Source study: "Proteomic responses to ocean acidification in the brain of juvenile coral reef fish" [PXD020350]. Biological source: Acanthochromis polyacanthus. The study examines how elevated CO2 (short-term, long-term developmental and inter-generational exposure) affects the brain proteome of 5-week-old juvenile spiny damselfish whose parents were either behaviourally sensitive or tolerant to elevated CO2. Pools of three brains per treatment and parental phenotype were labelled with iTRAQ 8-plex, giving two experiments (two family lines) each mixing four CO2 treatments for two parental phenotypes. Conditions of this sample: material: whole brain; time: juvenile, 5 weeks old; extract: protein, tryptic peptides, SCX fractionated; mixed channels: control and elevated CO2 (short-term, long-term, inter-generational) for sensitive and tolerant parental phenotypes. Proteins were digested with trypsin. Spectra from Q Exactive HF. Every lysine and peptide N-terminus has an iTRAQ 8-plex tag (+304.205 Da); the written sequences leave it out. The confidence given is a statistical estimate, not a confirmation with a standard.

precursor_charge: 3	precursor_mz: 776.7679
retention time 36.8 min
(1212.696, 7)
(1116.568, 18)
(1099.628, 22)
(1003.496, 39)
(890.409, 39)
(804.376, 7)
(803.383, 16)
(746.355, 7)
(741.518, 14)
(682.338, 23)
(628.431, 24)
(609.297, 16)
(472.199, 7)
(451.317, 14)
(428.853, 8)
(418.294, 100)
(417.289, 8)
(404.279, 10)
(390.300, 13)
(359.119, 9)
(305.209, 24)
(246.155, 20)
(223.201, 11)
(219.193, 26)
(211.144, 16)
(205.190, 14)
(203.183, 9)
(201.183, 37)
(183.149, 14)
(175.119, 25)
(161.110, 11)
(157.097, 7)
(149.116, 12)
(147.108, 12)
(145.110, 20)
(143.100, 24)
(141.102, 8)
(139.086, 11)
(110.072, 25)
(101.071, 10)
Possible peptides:
1. LPLLQDDIILSGHSFEAR (confidence 0.99)
Mods: only the fixed ones
Monoisotopic mass: 2327.2792 Da
Intensity explained: 63%
Cleavages seen: 12 of 17
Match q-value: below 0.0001
Neutral mass: 2327.282 Da
What each peak is:
(1212.696, 7) b8
(1116.568, 18) y10
(1099.628, 22) b7
(1003.496, 39) y9
(890.409, 39) y8
(804.376, 7) n/a
(803.383, 16) y7
(746.355, 7) y6
(741.518, 14) b4
(682.338, 23) PLLQDD internal
(628.431, 24) b3
(609.297, 16) y5
(472.199, 7) LQDD internal
(451.317, 14) n/a
(428.853, 8) n/a
(418.294, 100) b1
(417.289, 8) n/a
(404.279, 10) n/a
(390.300, 13) a1
(359.119, 9) QDD internal
(305.209, 24) n/a
(246.155, 20) y2
(223.201, 11) n/a
(219.193, 26) n/a
(211.144, 16) PL internal
(205.190, 14) n/a
(203.183, 9) n/a
(201.183, 37) n/a
(183.149, 14) PL-CO internal
(175.119, 25) y1
(161.110, 11) n/a
(157.097, 7) n/a
(149.116, 12) n/a
(147.108, 12) n/a
(145.110, 20) n/a
(143.100, 24) n/a
(141.102, 8) n/a
(139.086, 11) n/a
(110.072, 25) immonium H
(101.071, 10) immonium Q